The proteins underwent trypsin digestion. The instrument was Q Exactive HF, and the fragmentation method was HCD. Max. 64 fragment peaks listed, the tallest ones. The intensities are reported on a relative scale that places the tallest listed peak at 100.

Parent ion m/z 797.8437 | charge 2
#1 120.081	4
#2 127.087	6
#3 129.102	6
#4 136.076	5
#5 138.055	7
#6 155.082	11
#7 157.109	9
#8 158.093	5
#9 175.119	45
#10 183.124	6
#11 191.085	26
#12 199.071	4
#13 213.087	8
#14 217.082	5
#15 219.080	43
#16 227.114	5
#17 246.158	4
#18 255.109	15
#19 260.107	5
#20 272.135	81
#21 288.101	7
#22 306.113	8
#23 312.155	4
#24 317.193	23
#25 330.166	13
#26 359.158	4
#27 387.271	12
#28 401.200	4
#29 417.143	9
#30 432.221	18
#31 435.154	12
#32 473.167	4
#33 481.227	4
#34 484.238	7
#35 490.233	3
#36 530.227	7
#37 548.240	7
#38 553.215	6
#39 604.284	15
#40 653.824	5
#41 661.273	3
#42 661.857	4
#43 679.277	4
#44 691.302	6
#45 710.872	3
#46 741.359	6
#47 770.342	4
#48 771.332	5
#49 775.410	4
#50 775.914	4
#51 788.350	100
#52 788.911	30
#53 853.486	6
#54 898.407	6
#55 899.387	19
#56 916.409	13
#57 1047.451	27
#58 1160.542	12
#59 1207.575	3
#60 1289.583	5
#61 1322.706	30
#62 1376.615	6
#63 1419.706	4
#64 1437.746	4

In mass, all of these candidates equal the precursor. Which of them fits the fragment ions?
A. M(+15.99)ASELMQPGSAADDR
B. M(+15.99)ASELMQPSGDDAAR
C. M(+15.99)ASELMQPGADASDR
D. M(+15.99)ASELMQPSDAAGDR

B. The matched b and y ions number 13 for A, 16 for B, 13 for C and 13 for D.

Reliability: 99%
Interpreted peaks: {"y8": 788.350, "y1": 175.119, "b2": 219.080, "y10": 1047.451, "a2": 191.085, "y3": 317.193, "y9-NH3": 899.387, "y4": 432.221, "y9": 916.409, "int(SEL)": 330.166, "b4": 435.154, "y11": 1160.542, "b2-CH4SO": 155.082, "y1-H2O": 157.109, "b4-H2O": 417.143, "b3": 306.113, "b5": 548.240, "b3-H2O": 288.101, "b5-H2O": 530.227, "b5-CH4SO": 484.238, "y7": 691.302, "y9-H2O": 898.407, "y13": 1376.615, "y12": 1289.583, "int(MQ)": 260.107, "int(SE)": 217.082, "y8-NH3": 771.332, "y1-NH3": 158.093, "int(SE-H2O)": 199.071, "int(SEL-H2O)": 312.155, "b6": 679.277, "int(ASEL)": 401.200, "y8-H2O": 770.342, "y2": 246.158, "b6-H2O": 661.273}